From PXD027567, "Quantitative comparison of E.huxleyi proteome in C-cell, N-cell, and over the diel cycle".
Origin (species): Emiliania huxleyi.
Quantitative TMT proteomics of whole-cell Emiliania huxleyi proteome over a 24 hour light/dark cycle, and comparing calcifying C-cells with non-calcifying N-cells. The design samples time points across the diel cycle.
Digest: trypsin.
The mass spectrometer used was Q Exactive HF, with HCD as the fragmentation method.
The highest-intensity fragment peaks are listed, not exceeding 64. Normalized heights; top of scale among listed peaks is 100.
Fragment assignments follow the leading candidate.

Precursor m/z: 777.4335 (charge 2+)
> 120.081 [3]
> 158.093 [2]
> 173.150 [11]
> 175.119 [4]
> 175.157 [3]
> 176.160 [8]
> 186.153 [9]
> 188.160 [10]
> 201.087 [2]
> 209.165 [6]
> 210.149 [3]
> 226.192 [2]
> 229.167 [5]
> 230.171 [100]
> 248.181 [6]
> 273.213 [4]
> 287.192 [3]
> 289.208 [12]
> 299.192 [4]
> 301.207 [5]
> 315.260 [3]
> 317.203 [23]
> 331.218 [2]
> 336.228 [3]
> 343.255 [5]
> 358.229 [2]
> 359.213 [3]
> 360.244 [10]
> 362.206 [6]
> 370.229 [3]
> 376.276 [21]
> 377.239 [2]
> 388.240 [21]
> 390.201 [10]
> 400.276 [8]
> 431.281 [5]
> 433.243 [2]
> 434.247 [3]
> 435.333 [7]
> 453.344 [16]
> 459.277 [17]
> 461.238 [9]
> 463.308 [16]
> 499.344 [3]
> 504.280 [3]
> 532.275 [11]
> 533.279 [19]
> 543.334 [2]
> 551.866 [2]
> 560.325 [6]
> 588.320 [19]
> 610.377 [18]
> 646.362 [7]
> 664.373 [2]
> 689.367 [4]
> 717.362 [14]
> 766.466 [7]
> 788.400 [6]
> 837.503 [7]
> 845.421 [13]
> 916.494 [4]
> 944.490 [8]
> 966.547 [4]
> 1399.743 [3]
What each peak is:
ion	m/z
imm(F)	120.08
AE internal	201.09
intact tag	230.17
a1	289.21
b1	317.20
a2	360.24
b2-H2O	370.23
y1	376.28
b2	388.24
a3	431.28
b3	459.28
y2	463.31
a4	560.33
b4	588.32
y3	610.38
a5	689.37
b5	717.36
y5	766.47
b6	788.40
y6	837.50
b7	845.42
a8	916.49
b8	944.49
y7	966.55
Call: [TMT6plex]-SAAEEAGVFSK[TMT6plex]
Estimated confidence: 0.99
PTMs: a TMT 6/10/11-plex tag on the N-terminus and a TMT 6/10/11-plex tag on K11
Chemical formula: C63[13C]8H114N14[15N]2O22
Theoretical neutral mass: 1552.8503 Da
Intensity explained: 61%
Bonds covered: 10 of 10
Cleavage: one end was not made by the enzyme